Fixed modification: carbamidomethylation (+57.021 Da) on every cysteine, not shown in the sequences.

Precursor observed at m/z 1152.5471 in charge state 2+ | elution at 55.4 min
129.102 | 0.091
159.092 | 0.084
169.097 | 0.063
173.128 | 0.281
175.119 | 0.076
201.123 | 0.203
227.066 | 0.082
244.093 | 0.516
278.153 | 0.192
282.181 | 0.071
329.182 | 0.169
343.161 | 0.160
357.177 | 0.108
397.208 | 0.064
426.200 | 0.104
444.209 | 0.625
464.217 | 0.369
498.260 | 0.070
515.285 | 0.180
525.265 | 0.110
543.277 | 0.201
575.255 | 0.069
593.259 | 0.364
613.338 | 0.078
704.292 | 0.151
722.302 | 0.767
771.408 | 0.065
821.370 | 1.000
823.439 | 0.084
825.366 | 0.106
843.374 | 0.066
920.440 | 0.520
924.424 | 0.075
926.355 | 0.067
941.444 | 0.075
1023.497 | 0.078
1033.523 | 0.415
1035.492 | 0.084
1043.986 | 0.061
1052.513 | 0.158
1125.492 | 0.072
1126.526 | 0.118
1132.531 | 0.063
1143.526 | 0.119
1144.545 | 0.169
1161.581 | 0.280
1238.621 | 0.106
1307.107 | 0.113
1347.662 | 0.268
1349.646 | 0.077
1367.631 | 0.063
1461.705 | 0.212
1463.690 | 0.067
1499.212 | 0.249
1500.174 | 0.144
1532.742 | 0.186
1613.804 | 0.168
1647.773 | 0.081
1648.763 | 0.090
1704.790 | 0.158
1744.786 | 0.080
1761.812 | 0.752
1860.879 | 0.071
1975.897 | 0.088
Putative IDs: {"SLQDVGGDANWQLVVEEGEMK": 0.99}
Mods: none | Molecular formula: C98H154N26O36S | Calculated monoisotopic mass: 2303.0740 Da | Error: +2.5 ppm | Share of listed intensity explained: 79% | Cleavages seen: 17 of 20 | Taxon: Homo sapiens | Measured neutral mass: 2303.080 Da | Residues whose order the peaks leave open: S1-L2, G18-E19, M20-K21
Fragment ions: 278.153 y2, 464.217 y4, 593.259 y5, 722.302 y6, 821.370 y7, 920.440 y8, 1033.523 y9, 1161.581 y10, 1347.662 y11, 1461.705 y12, 1532.742 y13, 1647.773 y14, 1704.790 y15, 1761.812 y16, 1860.879 y17, 1975.897 y18, 201.123 b2, 329.182 b3, 444.209 b4, 543.277 b5, 129.102 y1-H2O, 575.255 y5-H2O, 704.292 y6-H2O, 1144.545 y10-NH3, 1744.786 y16-NH3, 426.200 b4-H2O, 525.265 b5-H2O, 825.366 b9-H2O, 1125.492 b11-H2O, 1367.631 b13-NH3, 173.128 a2, 515.285 a5, 244.093 QD internal, 343.161 QDV internal, 357.177 LQD internal, 159.092 imm. W, 1648.763 y14 isotope

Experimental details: In terms of species, the sample is from Homo sapiens. Fragmentation was done with HCD.